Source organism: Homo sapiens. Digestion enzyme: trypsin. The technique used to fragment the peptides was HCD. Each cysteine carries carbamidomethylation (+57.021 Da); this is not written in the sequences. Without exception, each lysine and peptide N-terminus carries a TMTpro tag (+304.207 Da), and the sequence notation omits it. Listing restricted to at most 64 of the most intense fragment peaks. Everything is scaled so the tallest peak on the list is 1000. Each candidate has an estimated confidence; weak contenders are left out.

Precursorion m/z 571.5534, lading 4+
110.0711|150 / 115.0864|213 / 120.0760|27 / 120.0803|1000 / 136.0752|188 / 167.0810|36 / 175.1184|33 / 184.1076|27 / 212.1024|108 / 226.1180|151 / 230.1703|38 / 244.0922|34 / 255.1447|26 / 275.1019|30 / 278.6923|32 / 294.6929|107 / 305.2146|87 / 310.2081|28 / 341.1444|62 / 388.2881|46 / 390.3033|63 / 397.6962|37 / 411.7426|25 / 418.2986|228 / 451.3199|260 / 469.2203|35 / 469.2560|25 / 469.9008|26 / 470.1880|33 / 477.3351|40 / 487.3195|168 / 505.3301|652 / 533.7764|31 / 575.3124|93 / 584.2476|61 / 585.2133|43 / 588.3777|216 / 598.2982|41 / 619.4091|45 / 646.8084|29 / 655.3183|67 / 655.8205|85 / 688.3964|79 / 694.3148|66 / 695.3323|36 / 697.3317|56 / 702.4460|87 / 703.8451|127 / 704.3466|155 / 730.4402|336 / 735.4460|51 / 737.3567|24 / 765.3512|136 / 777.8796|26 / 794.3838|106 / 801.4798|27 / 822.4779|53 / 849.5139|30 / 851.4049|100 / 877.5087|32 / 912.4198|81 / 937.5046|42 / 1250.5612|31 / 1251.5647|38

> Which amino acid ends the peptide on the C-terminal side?
Lysine, symbol K.

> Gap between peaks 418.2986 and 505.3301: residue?
A residue mass of 87.0320, that of serine (S), matches the observed gap of 87.0315.

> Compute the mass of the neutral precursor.
Applying (m/z − 1.00728) × 4 yields 2282.184 Da.

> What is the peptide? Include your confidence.
LSPQFPNEEDSFHK (confidence 0.99)

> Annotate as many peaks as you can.
110.0711 imm H | 120.0803 imm F | 184.1076 int PN-CO | 212.1024 int PN | 226.1180 int PQ | 244.0922 int NE | 294.6929 y(2)²⁺ | 305.2146 whole tag | 341.1444 int PNE | 390.3033 a(1) | 411.7426 y(4)²⁺ | 418.2986 b(1) | 451.3199 y(1) | 469.2560 y(5)²⁺ | 470.1880 int PNEE | 477.3351 a(2) | 487.3195 b(2)-H2O | 505.3301 b(2) | 533.7764 y(6)²⁺ | 585.2133 int PNEED | 588.3777 y(2) | 598.2982 y(7)²⁺ | 646.8084 y(8)-NH3²⁺ | 655.3183 y(8)²⁺ | 655.8205 y(8)²⁺ iso1 | 695.3323 y(9)-NH3²⁺ | 702.4460 a(4) | 703.8451 y(9)²⁺ | 704.3466 y(9)²⁺ iso1 | 730.4402 b(4) | 735.4460 y(3) | 822.4779 y(4) | 849.5139 a(5) | 877.5087 b(5) | 937.5046 y(5)

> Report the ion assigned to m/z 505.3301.
The signal at m/z 505.3301 corresponds to b(2), namely the first 2 residues (LS), charge 1+.

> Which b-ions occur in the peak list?
b1, b2, b4 and b5.